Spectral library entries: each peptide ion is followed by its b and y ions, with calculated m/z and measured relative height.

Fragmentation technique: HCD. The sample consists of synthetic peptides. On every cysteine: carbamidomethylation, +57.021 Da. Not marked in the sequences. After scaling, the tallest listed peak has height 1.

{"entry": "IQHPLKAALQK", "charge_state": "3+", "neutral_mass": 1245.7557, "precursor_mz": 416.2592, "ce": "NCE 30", "peakList": [[147.113, 0.490, "y1+"], [242.150, 0.350, "b2+"], [275.171, 0.170, "y2+"], [329.716, 0.030, "y6++"], [379.209, 0.350, "b3+"], [388.255, 0.170, "y3+"], [430.261, 0.100, "b8++"], [434.784, 0.740, "y8++"], [459.293, 0.290, "y4+"], [476.262, 0.030, "b4+"], [503.314, 0.740, "y9++"], [530.330, 0.460, "y5+"], [550.832, 0.050, "b10++"], [567.343, 0.170, "y10++"], [589.346, 0.060, "b5+"], [658.425, 0.300, "y6+"], [771.509, 0.170, "y7+"], [859.515, 0.080, "b8+"], [868.561, 1.000, "y8+"]]}

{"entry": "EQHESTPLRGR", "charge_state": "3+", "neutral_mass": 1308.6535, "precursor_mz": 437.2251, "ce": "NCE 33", "peakList": [[175.119, 0.050, "y1+"], [232.140, 0.060, "y2+"], [258.108, 0.020, "b2+"], [299.693, 0.130, "y5++"], [350.217, 0.080, "y6++"], [393.733, 0.600, "y7++"], [395.167, 0.040, "b3+"], [458.254, 1.000, "y8++"], [526.783, 0.760, "y9++"], [590.813, 0.020, "y10++"], [598.378, 0.070, "y5+"], [699.426, 0.010, "y6+"], [786.458, 0.040, "y7+"], [915.501, 0.020, "y8+"]]}

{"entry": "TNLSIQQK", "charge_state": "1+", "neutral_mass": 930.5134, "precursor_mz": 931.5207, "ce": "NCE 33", "peakList": [[147.113, 0.149, "y1+"], [216.098, 1.000, "b2+"], [275.171, 0.343, "y2+"], [329.182, 0.776, "b3+"], [403.230, 0.597, "y3+"], [416.214, 0.702, "b4+"], [516.314, 0.463, "y4+"], [529.298, 0.149, "b5+"], [603.346, 0.478, "y5+"], [657.357, 0.239, "b6+"], [716.430, 0.254, "y6+"], [785.415, 0.060, "b7+"], [830.473, 0.090, "y7+"]]}

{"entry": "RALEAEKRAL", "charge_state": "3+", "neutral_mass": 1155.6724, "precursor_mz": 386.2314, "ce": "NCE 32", "peakList": [[132.102, 0.050, "y1+"], [203.139, 0.030, "y2+"], [228.146, 0.400, "b2+"], [308.692, 0.040, "y5++"], [341.230, 0.980, "b3+"], [344.211, 0.110, "y6++"], [359.240, 0.320, "y3+"], [399.727, 0.030, "b7++"], [408.732, 0.040, "y7++"], [470.272, 1.000, "b4+"], [487.335, 0.810, "y4+"], [541.309, 0.360, "b5+"], [616.378, 0.480, "y5+"], [670.352, 0.150, "b6+"], [687.415, 0.410, "y6+"], [798.447, 0.070, "b7+"], [816.457, 0.110, "y7+"]]}

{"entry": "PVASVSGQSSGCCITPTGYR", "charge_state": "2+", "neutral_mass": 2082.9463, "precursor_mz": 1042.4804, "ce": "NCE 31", "peakList": [[175.119, 0.150, "y1+"], [197.128, 0.640, "b2+"], [268.166, 0.570, "b3+"], [338.182, 0.080, "y2+"], [355.198, 0.450, "b4+"], [395.204, 0.110, "y3+"], [454.266, 0.090, "b5+"], [496.251, 0.050, "y4+"], [541.298, 0.060, "b6+"], [593.304, 1.000, "y5+"], [598.320, 0.030, "b7+"], [694.352, 0.430, "y6+"], [726.378, 0.060, "b8+"], [807.436, 0.060, "y7+"], [813.410, 0.030, "b9+"], [815.851, 0.010, "y15++"], [900.442, 0.020, "b10+"], [967.467, 0.140, "y8+"], [1127.497, 0.070, "y9+"], [1184.519, 0.250, "y10+"], [1271.551, 0.260, "y11+"], [1277.525, 0.030, "b13+"], [1358.583, 0.410, "y12+"], [1390.609, 0.020, "b14+"], [1486.641, 0.090, "y13+"], [1491.657, 0.030, "b15+"], [1543.663, 0.300, "y14+"], [1630.695, 0.610, "y15+"], [1729.763, 0.110, "y16+"], [1816.795, 0.120, "y17+"], [1887.832, 0.080, "y18+"]]}

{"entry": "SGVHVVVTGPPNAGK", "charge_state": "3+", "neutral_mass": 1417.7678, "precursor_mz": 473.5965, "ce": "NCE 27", "peakList": [[145.061, 0.020, "b2+"], [147.113, 0.020, "y1+"], [204.134, 0.030, "y2+"], [243.637, 0.020, "y5++"], [275.171, 0.080, "y3+"], [290.166, 0.080, "b6++"], [292.164, 0.920, "y6++"], [320.674, 0.120, "y7++"], [339.700, 0.030, "b7++"], [371.198, 0.110, "y8++"], [381.188, 0.110, "b4+"], [389.214, 0.060, "y4+"], [390.224, 0.110, "b8++"], [418.735, 0.050, "b9++"], [480.257, 0.430, "b5+"], [486.267, 0.970, "y5+"], [579.325, 1.000, "b6+"], [583.320, 0.940, "y6+"], [640.341, 0.820, "y7+"], [678.393, 0.490, "b7+"], [741.389, 0.540, "y8+"], [779.441, 0.060, "b8+"], [836.462, 0.190, "b9+"], [840.457, 0.050, "y9+"]]}

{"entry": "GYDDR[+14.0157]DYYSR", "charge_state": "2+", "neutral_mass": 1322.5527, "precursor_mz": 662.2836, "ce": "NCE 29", "peakList": [[175.119, 0.130, "y1+"], [221.092, 0.040, "b2+"], [262.151, 0.040, "y2+"], [336.119, 0.010, "b3+"], [425.214, 0.020, "y3+"], [437.214, 0.460, "y6++"], [494.728, 1.000, "y7++"], [552.241, 0.050, "y8++"], [575.228, 0.010, "b9++"], [588.278, 0.280, "y4+"], [633.773, 0.020, "y9++"], [703.305, 0.090, "y5+"], [736.290, 0.200, "b6+"], [899.353, 0.070, "b7+"], [1062.416, 0.070, "b8+"], [1149.448, 0.100, "b9+"]]}

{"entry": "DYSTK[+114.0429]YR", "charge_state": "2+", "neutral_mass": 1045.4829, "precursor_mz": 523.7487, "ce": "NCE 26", "peakList": [[175.119, 0.040, "y1+"], [279.098, 0.250, "b2+"], [338.182, 0.150, "y2+"], [341.188, 0.020, "y4++"], [366.130, 0.060, "b3+"], [384.704, 0.140, "y5++"], [466.235, 0.060, "y6++"], [580.320, 0.150, "y3+"], [681.368, 0.280, "y4+"], [709.315, 0.020, "b5+"], [768.400, 1.000, "y5+"]]}

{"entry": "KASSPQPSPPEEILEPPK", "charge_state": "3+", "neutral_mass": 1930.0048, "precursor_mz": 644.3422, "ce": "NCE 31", "peakList": [[147.113, 0.040, "y1+"], [171.113, 0.010, "y3++"], [200.139, 0.010, "b2+"], [236.132, 0.020, "b5++"], [244.166, 0.090, "y2+"], [287.171, 0.020, "b3+"], [300.161, 0.100, "b6++"], [341.218, 0.530, "y3+"], [348.687, 0.030, "b7++"], [374.203, 0.080, "b4+"], [392.203, 0.070, "b8++"], [440.730, 0.020, "b9++"], [470.261, 0.050, "y4+"], [471.256, 0.050, "b5+"], [526.287, 0.110, "y9++"], [574.814, 1.000, "y10++"], [583.345, 0.050, "y5+"], [599.315, 0.540, "b6+"], [618.299, 0.020, "b12++"], [666.856, 0.030, "y12++"], [783.400, 0.320, "b8+"], [825.472, 0.050, "y7+"], [954.514, 0.040, "y8+"], [1051.567, 0.210, "y9+"], [1148.620, 0.290, "y10+"], [1235.652, 0.030, "y11+"], [1332.705, 0.040, "y12+"]]}